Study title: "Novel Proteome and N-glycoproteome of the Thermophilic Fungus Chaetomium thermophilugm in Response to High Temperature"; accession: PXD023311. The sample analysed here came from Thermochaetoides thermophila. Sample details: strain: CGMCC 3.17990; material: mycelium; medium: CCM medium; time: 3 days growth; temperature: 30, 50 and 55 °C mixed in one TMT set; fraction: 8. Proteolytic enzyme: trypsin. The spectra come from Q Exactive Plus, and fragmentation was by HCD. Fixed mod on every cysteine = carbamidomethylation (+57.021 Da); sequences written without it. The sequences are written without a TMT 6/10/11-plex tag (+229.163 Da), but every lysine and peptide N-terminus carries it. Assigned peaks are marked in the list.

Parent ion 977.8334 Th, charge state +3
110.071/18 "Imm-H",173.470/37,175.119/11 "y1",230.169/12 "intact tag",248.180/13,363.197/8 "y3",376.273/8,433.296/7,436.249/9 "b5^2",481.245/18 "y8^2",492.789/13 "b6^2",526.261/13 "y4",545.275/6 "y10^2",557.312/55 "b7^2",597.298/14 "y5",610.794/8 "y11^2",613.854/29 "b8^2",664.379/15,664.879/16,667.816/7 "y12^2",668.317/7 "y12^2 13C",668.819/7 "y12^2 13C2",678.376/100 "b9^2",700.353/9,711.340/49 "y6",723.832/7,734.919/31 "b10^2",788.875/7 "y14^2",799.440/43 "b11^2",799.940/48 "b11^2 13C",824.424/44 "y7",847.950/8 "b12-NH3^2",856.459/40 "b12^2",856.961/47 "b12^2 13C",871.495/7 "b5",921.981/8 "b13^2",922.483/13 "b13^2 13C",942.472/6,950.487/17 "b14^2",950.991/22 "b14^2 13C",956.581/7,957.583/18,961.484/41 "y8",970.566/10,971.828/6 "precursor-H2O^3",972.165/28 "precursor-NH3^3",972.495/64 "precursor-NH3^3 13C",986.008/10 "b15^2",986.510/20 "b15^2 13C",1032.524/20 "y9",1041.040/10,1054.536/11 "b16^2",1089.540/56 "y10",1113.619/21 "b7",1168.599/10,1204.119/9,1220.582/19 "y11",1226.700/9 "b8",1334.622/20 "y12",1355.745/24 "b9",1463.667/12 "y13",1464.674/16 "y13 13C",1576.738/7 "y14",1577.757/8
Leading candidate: RTQQQLELEIENMGAHLNAYTSR (confidence 99%)
PTMs: only the fixed ones; Elemental formula: C121[13C]4H204N37[15N]O41S; Monoisotopic mass: 2930.4871 Da; Mass error: -3.0 ppm; Intensity explained: 85%; Cleavages seen: 17 of 22; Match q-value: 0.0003; From protein: mitochondrial processing peptidase (CTHT_0055060, G0SBW8); Protein positions: 135-157; Precursor neutral mass: 2930.478 Da